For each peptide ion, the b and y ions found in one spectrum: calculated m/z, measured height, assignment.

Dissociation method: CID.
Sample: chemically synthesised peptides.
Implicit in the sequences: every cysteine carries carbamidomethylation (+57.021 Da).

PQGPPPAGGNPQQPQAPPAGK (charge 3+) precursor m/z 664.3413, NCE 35
• 204.134   44 = y2
• 226.119   66 = b2
• 235.142   11 = y5 2+
• 270.661   11 = y6 2+
• 275.171   22 = y3
• 283.140   33 = b3
• 372.224   44 = y4
• 380.193   33 = b4
• 383.216   363 = y8 2+
• 447.246   77 = y9 2+
• 469.277   857 = y5
• 477.246   66 = b5
• 511.275   22 = y10 2+
• 540.314   132 = y6
• 559.801   791 = y11 2+
• 574.298   55 = b6
• 616.823   99 = y12 2+
• 645.336   286 = b7
• 673.844   22 = y14 2+
• 702.357   121 = b8
• 709.363   22 = y15 2+
• 757.889   44 = y16 2+
• 759.378   110 = b9
• 765.425   1000 = y8
• 806.416   33 = y17 2+
• 854.942   33 = y18 2+
• 873.421   758 = b10
• 883.453   55 = y19 2+
• 893.484   165 = y9
• 947.482   22 = y20 2+
• 970.474   11 = b11
• 1021.543   22 = y10
• 1098.533   55 = b12
• 1118.595   55 = y11
• 1226.591   297 = b13
• 1522.740   77 = b16

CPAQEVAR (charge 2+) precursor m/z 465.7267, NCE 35
• 175.119   81 = y1
• 246.156   151 = y2
• 258.091   70 = b2
• 301.666   23 = y5 2+
• 329.128   174 = b3
• 337.185   47 = y6 2+
• 345.224   151 = y3
• 385.711   233 = y7 2+
• 457.186   1000 = b4
• 474.267   221 = y4
• 586.229   58 = b5
• 602.326   151 = y5
• 673.363   279 = y6
• 685.297   35 = b6
• 756.334   35 = b7
• 770.416   47 = y7

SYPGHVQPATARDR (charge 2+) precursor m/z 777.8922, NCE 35
• 290.146   30 = y2
• 517.284   10 = y4
• 519.754   60 = b10 2+
• 542.236   40 = b5
• 575.807   60 = y10 2+
• 604.318   10 = y11 2+
• 641.304   80 = b6
• 652.845   540 = y12 2+
• 690.836   20 = b13 2+
• 734.376   50 = y13 2+
• 769.363   1000 = b7
• 786.422   20 = y7
• 914.480   40 = y8
• 937.453   10 = b9
• 1013.549   40 = y9
• 1038.500   10 = b10
• 1109.537   10 = b11
• 1265.639   20 = b12
• 1380.666   470 = b13

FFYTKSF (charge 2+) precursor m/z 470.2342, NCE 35
• 166.086   20 = y1
• 253.118   10 = y2
• 295.144   400 = b2
• 381.213   30 = y3
• 396.700   10 = y6 2+
• 458.207   40 = b3
• 482.261   100 = y4
• 559.255   20 = b4
• 645.324   1000 = y5
• 687.350   10 = b5
• 774.382   30 = b6
• 792.393   50 = y6

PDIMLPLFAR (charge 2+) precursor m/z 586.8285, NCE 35
• 213.087   140 = b2
• 246.156   20 = y2
• 326.171   210 = b3
• 358.726   20 = y6 2+
• 393.224   20 = y3
• 424.247   20 = y7 2+
• 457.212   180 = b4
• 480.789   20 = y8 2+
• 506.309   30 = y4
• 570.296   530 = b5
• 603.361   1000 = y5
• 667.348   10 = b6
• 716.445   410 = y6
• 780.432   20 = b7
• 847.486   370 = y7
• 927.501   20 = b8
• 960.570   190 = y8
• 998.538   10 = b9
• 1075.597   40 = y9